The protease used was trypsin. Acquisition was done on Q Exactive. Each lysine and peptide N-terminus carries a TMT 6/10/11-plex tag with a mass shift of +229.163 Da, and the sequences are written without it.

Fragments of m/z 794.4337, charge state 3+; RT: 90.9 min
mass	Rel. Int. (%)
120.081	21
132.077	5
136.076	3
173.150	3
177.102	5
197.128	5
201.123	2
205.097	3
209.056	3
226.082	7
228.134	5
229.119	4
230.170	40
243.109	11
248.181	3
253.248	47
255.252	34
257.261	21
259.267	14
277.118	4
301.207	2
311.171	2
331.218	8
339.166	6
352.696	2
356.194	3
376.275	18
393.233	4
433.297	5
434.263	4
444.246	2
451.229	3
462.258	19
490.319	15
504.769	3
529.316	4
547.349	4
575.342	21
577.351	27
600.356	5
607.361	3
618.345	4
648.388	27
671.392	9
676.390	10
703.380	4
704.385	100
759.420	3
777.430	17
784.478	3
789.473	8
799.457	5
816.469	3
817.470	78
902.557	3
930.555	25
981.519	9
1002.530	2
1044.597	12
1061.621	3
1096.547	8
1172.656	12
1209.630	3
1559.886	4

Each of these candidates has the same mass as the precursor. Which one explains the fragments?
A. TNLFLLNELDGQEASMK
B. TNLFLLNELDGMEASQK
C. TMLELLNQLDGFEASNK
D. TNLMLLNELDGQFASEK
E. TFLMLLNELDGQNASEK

C; TMLELLNQLDGFEASNK. Totals of matched b and y ions: 2 for A, 2 for B, 16 for C, 2 for D and 3 for E.

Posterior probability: 99%
Peak identities:
- b4, 704.385
- b5, 817.470
- tag ion, 230.170
- y4, 648.388
- y3, 577.351
- b6, 930.555
- b3, 575.342
- imm. F, 120.081
- b2, 462.258
- y1, 376.275
- y5, 777.430
- y2, 490.319
- b7, 1044.597
- b8, 1172.656
- internal NQ, 243.109
- a4, 676.390
- y7, 981.519
- a5, 789.473
- y8, 1096.547
- b1, 331.218
- internal GF-CO, 177.102
- b5-H2O, 799.457
- internal LN, 228.134
- a3, 547.349
- internal LD, 229.119
- internal FE, 277.118
- a2, 434.263
- a6, 902.557
- internal LNQ, 356.194
- y5-H2O, 759.420
- internal GF, 205.097
- y9, 1209.630
- b2-H2O, 444.246
- internal LD-CO, 201.123